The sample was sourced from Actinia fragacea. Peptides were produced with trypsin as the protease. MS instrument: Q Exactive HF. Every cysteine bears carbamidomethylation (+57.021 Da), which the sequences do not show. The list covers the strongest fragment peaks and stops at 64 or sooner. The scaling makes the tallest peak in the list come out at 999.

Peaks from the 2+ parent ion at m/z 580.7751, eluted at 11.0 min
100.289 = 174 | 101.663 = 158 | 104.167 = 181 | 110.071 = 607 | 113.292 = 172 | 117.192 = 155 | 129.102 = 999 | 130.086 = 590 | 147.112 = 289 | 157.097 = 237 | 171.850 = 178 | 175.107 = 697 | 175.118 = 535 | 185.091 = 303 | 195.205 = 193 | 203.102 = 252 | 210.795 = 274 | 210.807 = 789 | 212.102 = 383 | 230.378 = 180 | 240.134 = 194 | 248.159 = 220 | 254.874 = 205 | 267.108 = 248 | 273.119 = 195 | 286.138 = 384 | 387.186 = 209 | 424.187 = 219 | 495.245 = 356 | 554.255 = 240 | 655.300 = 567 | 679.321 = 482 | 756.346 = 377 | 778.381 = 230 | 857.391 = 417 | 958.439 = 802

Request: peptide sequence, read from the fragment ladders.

The 2+ precursor ion, m/z 580.7751, has neutral mass 1159.536 Da.

From a start of water plus a proton (19.018), the y ions read from the C-terminal end:
y1 175.118: +156.100 = R
y? 554.255: +379.137 = an open gap
y? 655.300: +101.045 = T
y? 756.346: +101.046 = T
y? 857.391: +101.045 = T
y? 958.439: +101.048 = T
MH+ exceeds the last y ion by 202.10, corresponding to a mass that would fit T + T

Putting the steps together: [202.10]TTTT[379.137]R. This is not a full sequence.

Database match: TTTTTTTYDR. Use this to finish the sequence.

202.10: TT, 202.095 by calculation
379.137: TYD, 379.138 by calculation
Its calculated mass is 1159.536 Da, and the precursor gives 1159.536.

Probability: 99%
Interpreted peaks: a2 = 175.107; y1 = 175.118; b2-H2O = 185.091; b2 = 203.102; y2-NH3 = 273.119; b3-H2O = 286.138; b4-H2O = 387.186; y4 = 554.255; y5 = 655.300; y6 = 756.346; y7 = 857.391; y8 = 958.439